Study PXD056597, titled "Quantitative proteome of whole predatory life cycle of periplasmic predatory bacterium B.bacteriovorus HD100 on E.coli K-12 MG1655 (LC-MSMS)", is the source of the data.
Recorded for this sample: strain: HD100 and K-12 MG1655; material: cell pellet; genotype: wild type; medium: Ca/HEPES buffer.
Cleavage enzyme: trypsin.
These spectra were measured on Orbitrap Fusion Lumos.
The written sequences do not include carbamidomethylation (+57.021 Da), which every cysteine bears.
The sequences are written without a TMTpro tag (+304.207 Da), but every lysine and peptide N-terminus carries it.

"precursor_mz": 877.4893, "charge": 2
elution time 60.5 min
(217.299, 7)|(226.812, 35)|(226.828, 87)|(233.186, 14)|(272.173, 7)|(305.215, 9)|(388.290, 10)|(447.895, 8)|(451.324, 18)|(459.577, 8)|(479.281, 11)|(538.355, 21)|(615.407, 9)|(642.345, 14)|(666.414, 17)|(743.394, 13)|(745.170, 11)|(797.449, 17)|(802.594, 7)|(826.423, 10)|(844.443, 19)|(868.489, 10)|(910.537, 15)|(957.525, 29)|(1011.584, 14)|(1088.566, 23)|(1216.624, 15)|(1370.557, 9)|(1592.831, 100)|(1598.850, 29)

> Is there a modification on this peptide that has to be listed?
Nope.

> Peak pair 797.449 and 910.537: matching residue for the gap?
The gap equals 113.088 and corresponds to leucine or isoleucine (L/I), which has a residue mass of 113.084.

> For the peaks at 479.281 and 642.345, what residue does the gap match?
The step is 163.064; tyrosine (Y) has residue mass 163.063 and matches it.

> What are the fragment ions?
intact tag	305.215
y1	451.324
b2	479.281
y2	538.355
b3	642.345
y3	666.414
b4	743.394
y4	797.449
b5-H2O	826.423
b5	844.443
precursor-H2O++	868.489
y5	910.537
b6	957.525
y6	1011.584
b7	1088.566
b8	1216.624

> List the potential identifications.
SSYTTLMQSK
Match probability: 99%

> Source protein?
Uncharacterized protein (Bd2720, Q6MJQ0), residues 3 to 12.

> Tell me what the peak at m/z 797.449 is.
The m/z 797.449 peak is y4, meaning the last 4 residues (MQSK), charge 1+.

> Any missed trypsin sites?
No site was missed.

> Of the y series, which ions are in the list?
y1, y2, y3, y4, y5 and y6.